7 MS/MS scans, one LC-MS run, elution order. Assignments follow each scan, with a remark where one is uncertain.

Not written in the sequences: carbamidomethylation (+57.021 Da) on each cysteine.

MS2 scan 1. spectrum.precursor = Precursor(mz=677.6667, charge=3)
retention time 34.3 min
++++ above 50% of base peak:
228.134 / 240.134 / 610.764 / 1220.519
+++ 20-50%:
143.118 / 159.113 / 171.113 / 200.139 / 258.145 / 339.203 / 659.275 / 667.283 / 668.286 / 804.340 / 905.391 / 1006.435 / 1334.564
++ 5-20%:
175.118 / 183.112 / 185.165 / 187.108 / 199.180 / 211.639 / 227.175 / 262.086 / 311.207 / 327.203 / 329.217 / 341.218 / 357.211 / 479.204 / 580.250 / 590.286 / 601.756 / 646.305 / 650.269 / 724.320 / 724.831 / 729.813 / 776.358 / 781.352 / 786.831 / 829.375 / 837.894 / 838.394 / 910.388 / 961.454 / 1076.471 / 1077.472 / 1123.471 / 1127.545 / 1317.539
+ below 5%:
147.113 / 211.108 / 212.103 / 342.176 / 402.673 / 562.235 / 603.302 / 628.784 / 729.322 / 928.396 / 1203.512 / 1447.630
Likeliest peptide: VASVIN(deam)INPNTTHSTGSCR at M+2, probability 30%; or VASVININPN(deam)TTHSTGSCR at M+2, probability 25%; or VASVININ(deam)PNTTHSTGSCR at M+2, probability 25%; or VASVININPNTTHSTGSCR at M+3, probability 5%
Either deamidation, or the instrument picked a heavier isotope.
Neutral mass: 2029.978 Da (M+2 peak)
Peak assignments for the leading candidate: {"143.118": "a2", "171.113": "b2", "175.118": "y1", "240.134": "b3-H2O", "258.145": "b3", "329.217": "a4", "339.203": "b4-H2O", "357.211": "b4", "402.673": "y7^2", "479.204": "y4", "562.235": "y5-H2O", "580.250": "y5", "667.283": "y6", "668.286": "y6 13C", "804.340": "y7", "905.391": "y8", "1006.435": "y9"}

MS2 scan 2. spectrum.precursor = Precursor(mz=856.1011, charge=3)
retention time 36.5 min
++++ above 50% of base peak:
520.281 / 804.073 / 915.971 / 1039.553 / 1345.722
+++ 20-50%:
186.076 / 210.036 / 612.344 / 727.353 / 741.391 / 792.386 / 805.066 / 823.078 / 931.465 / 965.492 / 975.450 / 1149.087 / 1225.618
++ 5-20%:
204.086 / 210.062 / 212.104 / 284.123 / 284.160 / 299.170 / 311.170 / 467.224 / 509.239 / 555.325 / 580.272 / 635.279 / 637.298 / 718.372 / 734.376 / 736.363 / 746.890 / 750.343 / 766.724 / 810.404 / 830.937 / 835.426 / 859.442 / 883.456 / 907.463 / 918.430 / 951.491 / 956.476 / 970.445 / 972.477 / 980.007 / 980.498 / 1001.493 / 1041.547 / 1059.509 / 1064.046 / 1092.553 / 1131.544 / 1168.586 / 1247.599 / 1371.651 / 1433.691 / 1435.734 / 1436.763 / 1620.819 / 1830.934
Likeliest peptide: VGP(ox)P(ox)GPAGAP(ox)GPAGPLGEP(ox)GKEGPP(ox)GLR, probability 70%
Neutral mass: 2565.281 Da
Peak assignments: {"284.123": "internal-GP(ox)P(ox)", "284.160": "internal-P(ox)GL", "299.170": "internal-P(ox)GK", "467.224": "internal-P(ox)GPAGA", "509.239": "internal-P(ox)P(ox)GPAG", "520.281": "y10^2", "555.325": "y5", "612.344": "y6", "736.363": "b9", "741.391": "y7", "746.890": "y15^2", "804.073": "y26^3", "823.078": "y27^3", "830.937": "y17^2", "859.442": "y18^2", "907.463": "y19-NH3^2", "915.971": "y19^2", "951.491": "y20^2", "980.007": "y21^2", "1039.553": "y10", "1064.046": "y23^2", "1092.553": "y24^2", "1131.544": "b14", "1149.087": "y25^2", "1168.586": "y11", "1225.618": "y12", "1830.934": "y19"}

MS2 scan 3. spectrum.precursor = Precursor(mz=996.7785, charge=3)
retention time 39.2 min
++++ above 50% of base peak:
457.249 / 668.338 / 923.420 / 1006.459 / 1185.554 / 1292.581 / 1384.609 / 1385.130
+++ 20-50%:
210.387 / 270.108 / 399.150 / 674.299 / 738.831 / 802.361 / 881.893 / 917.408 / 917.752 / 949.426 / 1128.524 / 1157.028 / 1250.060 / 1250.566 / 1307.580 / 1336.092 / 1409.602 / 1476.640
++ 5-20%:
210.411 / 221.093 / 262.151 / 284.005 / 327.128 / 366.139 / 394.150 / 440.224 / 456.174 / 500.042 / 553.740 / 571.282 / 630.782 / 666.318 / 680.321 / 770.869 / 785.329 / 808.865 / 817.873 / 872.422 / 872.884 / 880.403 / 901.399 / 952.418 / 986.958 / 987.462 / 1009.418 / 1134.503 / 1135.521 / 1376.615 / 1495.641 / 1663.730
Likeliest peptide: GYPGDEGGPGERGPPGVN(deam)GTQGFQGCPGQR at M+2, probability 85%
Neutral mass: 2987.314 Da (M+2 peak)
Residues whose order the peaks leave open: G1-Y2, P3-N18, G19-T20, G25-C26, P27-R30
Peak assignments: {"221.093": "b2", "270.108": "internal-PGD", "399.150": "internal-PGDE", "440.224": "y4-NH3", "456.174": "internal-PGDEG", "457.249": "y4", "674.299": "y6", "785.329": "y7-NH3", "802.361": "y7", "949.426": "y8", "1006.459": "y9", "1134.503": "y10", "1157.028": "b24^2", "1292.581": "y12"}

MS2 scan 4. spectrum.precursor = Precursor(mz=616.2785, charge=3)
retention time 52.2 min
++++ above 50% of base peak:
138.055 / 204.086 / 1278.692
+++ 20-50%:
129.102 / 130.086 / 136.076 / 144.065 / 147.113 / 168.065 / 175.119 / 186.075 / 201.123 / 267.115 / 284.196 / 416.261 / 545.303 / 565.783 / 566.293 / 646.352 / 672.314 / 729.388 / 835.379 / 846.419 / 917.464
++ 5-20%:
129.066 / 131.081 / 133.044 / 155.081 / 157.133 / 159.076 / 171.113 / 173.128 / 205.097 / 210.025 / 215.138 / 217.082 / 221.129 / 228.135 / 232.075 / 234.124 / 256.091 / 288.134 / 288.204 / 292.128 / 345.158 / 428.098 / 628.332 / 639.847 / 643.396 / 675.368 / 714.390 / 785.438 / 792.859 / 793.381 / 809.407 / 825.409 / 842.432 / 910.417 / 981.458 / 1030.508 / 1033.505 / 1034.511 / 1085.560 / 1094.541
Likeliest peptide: GTFTDCALAN(deam)M(ox)TEQIR at M+2, probability 80%; or GTFTDCALANM(ox)TEQIR at M+3, probability 5%
Either deamidation, or the instrument picked a heavier isotope.
Neutral mass: 1845.814 Da (M+2 peak)
Peak assignments for the leading candidate: {"131.081": "a2", "133.044": "imm C(cam)", "159.076": "b2", "175.119": "y1", "288.134": "b3-H2O", "288.204": "y2", "416.261": "y3", "545.303": "y4", "646.352": "y5", "729.388": "y6-CH4SO", "793.381": "y6"}

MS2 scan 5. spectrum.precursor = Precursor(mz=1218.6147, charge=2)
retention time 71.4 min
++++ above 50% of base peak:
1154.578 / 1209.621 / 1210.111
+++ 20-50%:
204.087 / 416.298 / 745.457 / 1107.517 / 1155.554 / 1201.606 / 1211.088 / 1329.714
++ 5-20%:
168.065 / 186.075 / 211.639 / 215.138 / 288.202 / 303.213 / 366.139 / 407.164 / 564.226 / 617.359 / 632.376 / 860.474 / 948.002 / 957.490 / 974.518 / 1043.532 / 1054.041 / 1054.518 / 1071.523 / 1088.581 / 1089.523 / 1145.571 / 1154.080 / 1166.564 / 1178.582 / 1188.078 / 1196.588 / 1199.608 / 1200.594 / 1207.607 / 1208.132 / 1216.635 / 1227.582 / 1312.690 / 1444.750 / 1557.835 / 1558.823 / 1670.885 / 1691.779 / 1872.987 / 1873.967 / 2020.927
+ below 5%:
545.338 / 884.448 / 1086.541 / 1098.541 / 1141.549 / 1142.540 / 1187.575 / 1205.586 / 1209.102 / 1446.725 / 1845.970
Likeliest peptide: EISPDTTLLDLQNNDISELRK, carrying a sodium ion in place of a proton (+21.982 Da) at an undetermined site, probability 90%
Neutral mass: 2435.215 Da
Peak assignments: {"215.138": "internal-TL", "303.213": "y2", "416.298": "y3", "545.338": "y4", "564.226": "b5", "632.376": "y5", "745.457": "y6", "860.474": "y7", "957.490": "y8-NH3", "974.518": "y8", "1071.523": "y9-NH3", "1086.541": "y19^2", "1088.581": "y9", "1089.523": "b10-H2O", "1107.517": "b10", "1145.571": "b20^2", "1199.608": "y10-NH3", "1209.621": "prec-H2O^2", "1210.111": "prec-NH3^2", "1216.635": "y10", "1312.690": "y11-NH3", "1329.714": "y11", "1444.750": "y12", "1557.835": "y13", "1670.885": "y14", "1691.779": "b15", "1872.987": "y16", "2020.927": "b18"}

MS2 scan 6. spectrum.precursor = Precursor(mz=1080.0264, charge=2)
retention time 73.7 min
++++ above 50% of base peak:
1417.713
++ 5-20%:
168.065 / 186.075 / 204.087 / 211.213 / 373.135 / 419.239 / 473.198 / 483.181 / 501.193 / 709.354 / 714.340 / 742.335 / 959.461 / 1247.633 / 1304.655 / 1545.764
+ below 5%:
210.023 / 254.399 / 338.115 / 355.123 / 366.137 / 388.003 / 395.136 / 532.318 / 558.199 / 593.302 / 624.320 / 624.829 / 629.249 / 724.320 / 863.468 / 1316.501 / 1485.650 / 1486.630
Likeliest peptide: AGLP(ox)GSDGAP(ox)GP(ox)P(ox)GTSLMLPFR, probability 30%; or AGLP(ox)GSDGAP(ox)GPP(ox)GTSLM(ox)LPFR, probability 5%
Too few site-determining ions to place the modification firmly.
Neutral mass: 2158.038 Da
Peak assignments for the leading candidate: {"373.135": "internal-P(ox)GSD", "419.239": "y3", "501.193": "internal-P(ox)GSDGA", "532.318": "y4", "624.320": "y11^2", "709.354": "y13^2", "714.340": "a9", "724.320": "b9-H2O", "742.335": "b9", "863.468": "y7", "959.461": "y19^2", "1247.633": "y11", "1304.655": "y12", "1417.713": "y13", "1545.764": "y15"}

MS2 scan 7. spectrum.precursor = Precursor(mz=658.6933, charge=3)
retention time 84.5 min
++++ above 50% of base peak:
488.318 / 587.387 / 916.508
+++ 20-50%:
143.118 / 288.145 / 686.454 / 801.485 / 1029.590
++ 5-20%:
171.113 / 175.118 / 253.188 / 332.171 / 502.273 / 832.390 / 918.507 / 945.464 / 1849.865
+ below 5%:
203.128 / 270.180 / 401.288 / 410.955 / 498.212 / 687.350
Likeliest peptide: AVN(deam)ITSENLIDDVVSLIR at M+2, probability 50%; or AVNITSEN(deam)LIDDVVSLIR at M+2, probability 40%
Neutral mass: 1973.058 Da (M+2 peak)
Peak assignments for the leading candidate: {"143.118": "a2", "171.113": "b2", "175.118": "y1", "401.288": "y3", "488.318": "y4", "587.387": "y5", "686.454": "y6", "801.485": "y7", "916.508": "y8", "1029.590": "y9"}

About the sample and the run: Sample source (organism): Homo sapiens. Experimental condition: material: aortic valve leaflet; extract: 4 M guanidine hydrochloride extract (core matrisome), deglycosylated. Cleavage enzyme: trypsin. The fragmentation method was HCD, and the measurements were made on Q Exactive HF.